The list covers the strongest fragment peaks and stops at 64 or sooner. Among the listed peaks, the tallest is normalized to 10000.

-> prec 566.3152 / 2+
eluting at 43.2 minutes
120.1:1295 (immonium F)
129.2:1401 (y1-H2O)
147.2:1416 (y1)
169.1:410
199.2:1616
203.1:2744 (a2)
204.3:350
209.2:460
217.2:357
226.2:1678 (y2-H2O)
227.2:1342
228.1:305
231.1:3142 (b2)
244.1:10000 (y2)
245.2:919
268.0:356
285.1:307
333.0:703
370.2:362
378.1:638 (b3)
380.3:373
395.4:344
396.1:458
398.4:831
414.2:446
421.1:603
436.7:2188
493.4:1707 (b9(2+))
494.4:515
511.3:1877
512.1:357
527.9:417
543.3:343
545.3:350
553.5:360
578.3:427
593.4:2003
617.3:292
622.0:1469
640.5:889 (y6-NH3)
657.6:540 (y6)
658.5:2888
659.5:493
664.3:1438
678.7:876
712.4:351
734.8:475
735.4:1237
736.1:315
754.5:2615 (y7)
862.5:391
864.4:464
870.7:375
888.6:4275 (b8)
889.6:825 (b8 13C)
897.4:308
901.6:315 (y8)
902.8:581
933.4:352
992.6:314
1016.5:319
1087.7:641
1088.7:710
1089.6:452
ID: MVFPGIKDPK
Conf.: confident
Also possible: none close
Mods: none
Formula: C53H86N12O13S
Calculated monoisotopic mass: 1130.6158 Da
Error: +0.0 ppm
Explained intensity: 50%
Bonds covered: 5 of 9
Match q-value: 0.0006
Protein match: C-type cytochrome (cycA, A0A1S1P5L5)
Protein's organism: Methylorubrum extorquens
Residues the ladder does not order: M1-V2, G5-D8

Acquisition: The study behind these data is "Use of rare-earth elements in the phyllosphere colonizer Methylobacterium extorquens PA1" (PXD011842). Organism(s): Methylorubrum extorquens PA1. The sample: strain: PA1; material: bacterial cells. Enzymatic digestion was performed using trypsin. Instrument = Orbitrap Fusion; fragmentation = HCD. Fragments were measured at unit resolution, so match them within 0.5 m/z.